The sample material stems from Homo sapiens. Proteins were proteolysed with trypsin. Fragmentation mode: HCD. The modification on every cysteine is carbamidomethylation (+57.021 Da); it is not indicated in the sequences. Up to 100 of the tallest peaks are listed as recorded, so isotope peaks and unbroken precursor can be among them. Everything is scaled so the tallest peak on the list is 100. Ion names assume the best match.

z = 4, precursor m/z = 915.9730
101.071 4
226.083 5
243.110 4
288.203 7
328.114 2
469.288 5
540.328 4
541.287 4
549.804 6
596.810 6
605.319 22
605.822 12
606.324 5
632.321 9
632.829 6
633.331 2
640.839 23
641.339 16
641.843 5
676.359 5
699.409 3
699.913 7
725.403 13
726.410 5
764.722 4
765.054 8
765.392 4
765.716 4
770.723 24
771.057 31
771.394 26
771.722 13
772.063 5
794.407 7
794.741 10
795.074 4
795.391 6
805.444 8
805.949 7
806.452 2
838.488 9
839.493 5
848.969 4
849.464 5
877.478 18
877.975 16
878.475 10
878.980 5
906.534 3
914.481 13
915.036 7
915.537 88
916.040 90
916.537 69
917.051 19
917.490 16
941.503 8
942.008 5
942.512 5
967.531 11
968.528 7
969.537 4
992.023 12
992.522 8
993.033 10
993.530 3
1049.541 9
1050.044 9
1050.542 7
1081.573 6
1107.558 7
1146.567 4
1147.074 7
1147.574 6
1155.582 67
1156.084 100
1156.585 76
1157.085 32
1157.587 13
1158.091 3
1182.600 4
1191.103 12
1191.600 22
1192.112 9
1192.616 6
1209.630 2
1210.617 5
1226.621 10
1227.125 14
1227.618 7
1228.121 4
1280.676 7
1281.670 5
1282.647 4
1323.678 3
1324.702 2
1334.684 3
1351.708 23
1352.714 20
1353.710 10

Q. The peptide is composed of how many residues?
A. Its length is 34 residues.

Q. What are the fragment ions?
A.
  288.203 y2 +LR
  699.409 y12++
  805.444 y14++ +PD
  848.969 y15++ +S
  877.478 y16++ +G
  941.503 y17++ +Q
  992.023 y18++ +T
  1049.541 y19++ +D
  1155.582 y21++ +PD
  770.723 y21+++
  1191.103 y22++ +A
  794.407 y22+++
  1226.621 y23++ +A
  1107.558 y31+++
  469.288 b4
  540.328 b5 +A
  725.403 b7 +GQ
  838.488 b8 +L
  967.531 b9 +E
  1081.573 b10 +N
  541.287 b10++
  1209.630 b11 +Q
  605.319 b11++
  1280.676 b12 +A
  640.839 b12++
  1351.708 b13 +A
  676.359 b13++
  1146.567 y21-H2O++
  1182.600 y22-NH3++
  596.810 b11-NH3++
  632.321 b12-NH3++
  1334.684 b13-NH3
  243.110 NQ internal
  328.114 PDD internal
  101.071 imm(Q)
  605.822 b11++ isotope
  606.324 b11++ 2nd isotope
  632.829 b12-NH3++ isotope
  633.331 b12-NH3++ 2nd isotope
  641.339 b12++ isotope
  641.843 b12++ 2nd isotope
  726.410 b7 isotope
  771.057 y21+++ isotope
  771.394 y21+++ 2nd isotope
  771.722 y21+++ 3rd isotope
  794.741 y22+++ isotope
  795.074 y22+++ 2nd isotope
  805.949 y14++ isotope
  806.452 y14++ 2nd isotope
  839.493 b8 isotope
  849.464 y15++ isotope
  877.975 y16++ isotope
  878.475 y16++ 2nd isotope
  878.980 y16++ 3rd isotope
  942.008 y17++ isotope
  942.512 y17++ 2nd isotope
  968.528 b9 isotope
  969.537 b9 2nd isotope
  992.522 y18++ isotope
  1050.044 y19++ isotope
  1050.542 y19++ 2nd isotope
  1147.074 y21-H2O++ isotope
  1147.574 y21-H2O++ 2nd isotope
  1156.084 y21++ isotope
  1156.585 y21++ 2nd isotope
  1157.085 y21++ 3rd isotope
  1191.600 y22++ isotope
  1192.112 y22++ 2nd isotope
  1192.616 y22++ 3rd isotope
  1227.125 y23++ isotope
  1227.618 y23++ 2nd isotope
  1228.121 y23++ 3rd isotope
  1281.670 b12 isotope
  1352.714 b13 isotope
  1353.710 b13 2nd isotope

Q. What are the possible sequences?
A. RALQAGQLENQAAPDDTQGSPDLGAVELRIEELR
Chance of being right: 99%
Competing matches: -

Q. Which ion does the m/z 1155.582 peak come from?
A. The ion at m/z 1155.582 is y21++, corresponding to the last 21 residues (PDDTQGSPDLGAVELRIEELR), charge 2+.

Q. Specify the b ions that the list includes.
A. b4, b5, b7, b8, b9, b10, b11, b12 and b13.

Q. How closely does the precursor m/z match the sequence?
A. The m/z calculates to 915.9699, so the error is +3.4 ppm.

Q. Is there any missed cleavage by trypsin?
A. The sequence shows 2: after R1 and R29.